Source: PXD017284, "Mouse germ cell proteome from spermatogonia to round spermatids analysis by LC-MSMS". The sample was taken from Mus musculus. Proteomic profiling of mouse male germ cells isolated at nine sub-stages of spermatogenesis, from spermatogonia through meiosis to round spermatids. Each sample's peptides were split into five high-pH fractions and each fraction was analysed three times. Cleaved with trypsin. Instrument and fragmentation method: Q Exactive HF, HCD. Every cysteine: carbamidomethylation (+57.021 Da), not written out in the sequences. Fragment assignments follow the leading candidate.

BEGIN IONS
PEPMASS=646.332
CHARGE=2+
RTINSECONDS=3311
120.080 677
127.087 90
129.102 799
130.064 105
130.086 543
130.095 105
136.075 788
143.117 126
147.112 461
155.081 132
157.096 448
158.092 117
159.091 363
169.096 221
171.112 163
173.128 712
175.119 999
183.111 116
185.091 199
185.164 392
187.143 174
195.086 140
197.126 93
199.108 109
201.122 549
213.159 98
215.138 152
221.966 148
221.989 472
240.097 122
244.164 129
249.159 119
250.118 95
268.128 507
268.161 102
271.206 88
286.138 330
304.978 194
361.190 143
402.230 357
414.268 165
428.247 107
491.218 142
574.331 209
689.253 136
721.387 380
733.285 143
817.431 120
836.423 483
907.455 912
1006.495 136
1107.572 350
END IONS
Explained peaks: y1 at 175.119, y8 at 907.455, imm(F) at 120.080, b3-H2O at 268.128, y7 at 836.423, a2 at 157.096, y6 at 721.387, y10 at 1107.572, b3 at 286.138, y5 at 574.331, b2 at 185.091, y1-NH3 at 158.092
Hits:
1. SPTVADFSAQIR (0.99)
Modifications: none
Theoretical neutral mass: 1290.6568 Da
Explained intensity: 38%
Cleavages seen: 7 of 11
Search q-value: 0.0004
Protein match: Cullin-associated NEDD8-dissociated protein 2 (Cand2, Q6ZQ73)
Position in protein: 1196-1207
Neutral mass: 1290.649 Da